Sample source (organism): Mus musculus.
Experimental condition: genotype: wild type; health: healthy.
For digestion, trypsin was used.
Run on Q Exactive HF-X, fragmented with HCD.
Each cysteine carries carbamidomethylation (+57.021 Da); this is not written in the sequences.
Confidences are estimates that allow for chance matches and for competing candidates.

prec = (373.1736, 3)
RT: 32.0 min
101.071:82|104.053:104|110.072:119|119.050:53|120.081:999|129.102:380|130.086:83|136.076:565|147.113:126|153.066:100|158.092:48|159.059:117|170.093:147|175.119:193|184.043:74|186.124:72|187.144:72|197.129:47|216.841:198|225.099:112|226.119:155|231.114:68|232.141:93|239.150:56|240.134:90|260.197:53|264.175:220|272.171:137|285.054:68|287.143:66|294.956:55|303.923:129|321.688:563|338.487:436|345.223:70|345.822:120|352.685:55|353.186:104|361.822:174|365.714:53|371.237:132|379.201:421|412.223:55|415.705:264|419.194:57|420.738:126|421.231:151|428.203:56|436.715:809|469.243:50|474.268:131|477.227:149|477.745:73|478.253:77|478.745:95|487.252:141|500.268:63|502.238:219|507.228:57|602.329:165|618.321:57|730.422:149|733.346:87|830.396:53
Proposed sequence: NMDDDRVPR
Reliability: secure, 99%
Other contenders: -
Modified residues: none | Formula: C43H72N16O17S | Theoretical neutral mass: 1116.4982 Da | Matched intensity: 29% | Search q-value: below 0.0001 | Protein match: Eukaryotic translation initiation factor 3 subunit A (Eif3a, P23116)
Identified fragments: 104.053 immonium M | 158.092 y1-NH3 | 175.119 y1 | 186.124 y3++ | 264.175 y4++ | 272.171 y2 | 321.688 y5++ | 371.237 y3 | 379.201 y6++ | 428.203 y7-NH3++ | 436.715 y7++ | 502.238 y8++